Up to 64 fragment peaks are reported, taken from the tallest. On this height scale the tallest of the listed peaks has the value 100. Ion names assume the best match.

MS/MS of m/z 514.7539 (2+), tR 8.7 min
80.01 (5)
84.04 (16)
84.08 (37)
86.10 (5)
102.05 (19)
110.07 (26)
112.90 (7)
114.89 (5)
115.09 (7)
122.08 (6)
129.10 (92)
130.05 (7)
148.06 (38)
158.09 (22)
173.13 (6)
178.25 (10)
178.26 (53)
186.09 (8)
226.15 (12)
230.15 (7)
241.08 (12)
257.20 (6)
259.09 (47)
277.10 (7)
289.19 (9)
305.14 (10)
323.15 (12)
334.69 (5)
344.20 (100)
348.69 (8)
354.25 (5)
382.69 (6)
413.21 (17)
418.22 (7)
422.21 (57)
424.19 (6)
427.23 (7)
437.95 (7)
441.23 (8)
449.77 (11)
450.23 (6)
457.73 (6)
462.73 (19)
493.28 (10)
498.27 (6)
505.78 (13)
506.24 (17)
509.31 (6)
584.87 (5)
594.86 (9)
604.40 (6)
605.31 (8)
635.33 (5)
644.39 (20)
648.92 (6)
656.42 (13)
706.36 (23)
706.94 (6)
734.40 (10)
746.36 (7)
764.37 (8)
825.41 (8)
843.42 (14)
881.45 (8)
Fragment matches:
148.06,y1
277.10,y2
605.31,y5
706.36,y6
843.42,y7
422.21,y7++
457.73,y8++
186.09,b2
323.15,b3
424.19,b4
881.45,b8
441.23,b8++
130.05,y1-H2O
259.09,y2-H2O
825.41,y7-H2O
413.21,y7-H2O++
305.14,b3-H2O
635.33,b6-H2O
734.40,b7-H2O
158.09,a2
506.24,precursor-NH3++
84.04,imm. E-H2O
84.08,imm. K-NH3
102.05,imm. E
110.07,imm. H
ID: NAHTKTVEE (0.99)
Modified residues: none; Formula: C42H69N13O17; Calculated mass: 1027.4934 Da; Precursor error: -0.2 ppm; Explained intensity: 45%; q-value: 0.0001; From protein: Sarcoplasmic/endoplasmic reticulum calcium ATPase 2 (ATP2A2, P16615); Measured neutral mass: 1027.493 Da; Order not shown by the fragments: K5-V7

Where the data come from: The sample derives from Homo sapiens. Recorded for this sample: material: cell lysate affinity pull-down; extract: anti-HA pull-down. Digestion enzyme: Glu-C. Recorded with HCD fragmentation (instrument: Orbitrap Fusion Lumos).